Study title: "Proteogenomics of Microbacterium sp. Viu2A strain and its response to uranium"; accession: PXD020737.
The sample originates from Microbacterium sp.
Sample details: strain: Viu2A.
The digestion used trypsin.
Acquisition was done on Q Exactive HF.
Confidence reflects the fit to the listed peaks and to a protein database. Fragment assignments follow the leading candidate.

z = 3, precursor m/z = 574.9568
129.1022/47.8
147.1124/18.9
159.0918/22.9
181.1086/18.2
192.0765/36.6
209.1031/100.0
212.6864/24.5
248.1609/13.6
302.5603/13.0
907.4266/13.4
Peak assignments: [(129.1022, "y1-18"), (147.1124, "y1"), (159.0918, "imm. W"), (181.1086, "a2"), (209.1031, "b2"), (248.1609, "y2"), (907.4266, "y8")]
Candidates:
  AHGVSVKHESDAAWTK [0.90]
Precursor mass error: +0.0 ppm | Observed mass: 1721.849 Da